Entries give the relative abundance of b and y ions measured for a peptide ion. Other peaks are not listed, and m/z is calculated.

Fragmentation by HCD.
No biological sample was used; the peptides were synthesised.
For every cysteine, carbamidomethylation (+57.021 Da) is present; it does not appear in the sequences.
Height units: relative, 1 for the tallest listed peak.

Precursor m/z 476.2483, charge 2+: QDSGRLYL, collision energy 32
132.102 0.47 <y1>
244.093 0.09 <b2>
295.165 0.19 <y2>
329.169 0.04 <b6(2+)>
331.125 0.02 <b3>
410.701 0.47 <b7(2+)>
564.350 0.05 <y4>
621.372 0.28 <y5>
657.331 0.04 <b6>
708.404 1.00 <y6>
820.395 0.05 <b7>
823.431 0.42 <y7>

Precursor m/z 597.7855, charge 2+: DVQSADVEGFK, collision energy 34
147.113 0.28 <y1>
215.103 0.58 <b2>
294.181 0.16 <y2>
343.161 0.20 <b3>
351.203 0.70 <y3>
383.193 0.01 <y7(2+)>
430.193 0.05 <b4>
480.245 0.54 <y4>
490.738 0.01 <y9(2+)>
501.230 0.02 <b5>
579.314 0.44 <y5>
616.257 0.01 <b6>
694.341 0.38 <y6>
765.378 0.38 <y7>
852.410 1.00 <y8>
980.468 0.27 <y9>

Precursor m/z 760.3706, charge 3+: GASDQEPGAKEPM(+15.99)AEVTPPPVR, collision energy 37
129.066 0.13 <b2>
175.119 0.14 <y1>
216.098 0.09 <b3>
234.650 0.06 <y4(2+)>
274.187 0.01 <y2>
283.176 0.11 <y5(2+)>
331.125 0.20 <b4>
333.700 0.01 <y6(2+)>
371.240 0.10 <y3>
459.183 0.05 <b5>
468.293 0.27 <y4>
565.346 1.00 <y5>
588.226 0.05 <b6>
605.318 0.08 <y11(2+)>
666.393 0.47 <y6>
765.462 0.34 <y7>
846.443 0.09 <y16(2+)>
894.504 0.16 <y8>
965.541 0.23 <y9>
1070.475 0.03 <b11>
1112.577 0.01 <y10>
1209.630 0.20 <y11>
1338.672 0.04 <y12>

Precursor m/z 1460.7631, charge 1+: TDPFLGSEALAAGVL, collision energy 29
461.203 0.11 <b4>
574.287 0.37 <b5>
631.309 0.38 <b6>
718.341 0.19 <b7>
847.383 0.38 <b8>
918.420 1.00 <b9>
1031.504 0.85 <b10>
1102.542 0.84 <b11>
1173.579 0.45 <b12>
1230.600 0.31 <b13>
1244.688 0.12 <y13>
1329.668 0.17 <b14>

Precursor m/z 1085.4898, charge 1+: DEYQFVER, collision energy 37
175.119 0.83 <y1>
245.077 1.00 <b2>
304.162 0.11 <y2>
403.230 0.08 <y3>
408.140 0.52 <b3>
536.199 0.30 <b4>
550.298 0.14 <y4>
678.357 0.07 <y5>
683.267 0.15 <b5>
841.420 0.30 <y6>
970.463 0.40 <y7>

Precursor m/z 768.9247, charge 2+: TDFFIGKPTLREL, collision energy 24
217.082 0.09 <b2>
364.150 0.50 <b3>
417.246 0.03 <y3>
457.277 0.02 <y8(2+)>
511.219 0.52 <b4>
513.819 0.11 <y9(2+)>
587.353 0.22 <y10(2+)>
624.303 0.27 <b5>
631.377 0.02 <y5>
638.856 0.05 <b11(2+)>
660.887 0.82 <y11(2+)>
681.324 0.08 <b6>
703.377 0.08 <b12(2+)>
718.401 0.12 <y12(2+)>
728.430 1.00 <y6>
809.419 0.06 <b7>
856.525 0.15 <y7>
913.547 0.93 <y8>
1026.631 0.31 <y9>
1173.699 0.08 <y10>
1320.767 0.02 <y11>

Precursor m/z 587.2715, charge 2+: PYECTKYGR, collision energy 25
175.119 0.05 <y1>
232.140 0.11 <y2>
261.123 0.50 <b2>
390.166 0.31 <b3>
392.692 0.05 <y6(2+)>
395.204 0.23 <y3>
457.213 0.37 <y7(2+)>
523.299 0.13 <y4>
538.745 0.72 <y8(2+)>
550.197 0.10 <b4>
624.346 0.22 <y5>
651.244 0.05 <b5>
779.339 0.11 <b6>
784.377 0.47 <y6>
913.420 1.00 <y7>
942.403 0.07 <b7>
999.424 0.03 <b8>
1076.483 0.32 <y8>

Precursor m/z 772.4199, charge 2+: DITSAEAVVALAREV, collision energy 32
118.086 0.01 <y1>
229.118 0.58 <b2>
247.129 0.02 <y2>
330.166 0.23 <b3>
403.230 0.23 <y3>
417.198 0.04 <b4>
474.267 0.45 <y4>
488.235 0.07 <b5>
587.351 0.40 <y5>
617.278 0.13 <b6>
658.388 0.78 <y6>
688.315 0.22 <b7>
757.457 1.00 <y7>
787.383 0.13 <b8>
856.525 0.60 <y8>
886.452 0.04 <b9>
927.562 0.65 <y9>
957.489 0.03 <b10>
1056.605 0.59 <y10>
1070.573 0.02 <b11>
1127.642 0.30 <y11>
1214.674 0.34 <y12>
1297.711 0.07 <b13>
1315.722 0.23 <y13>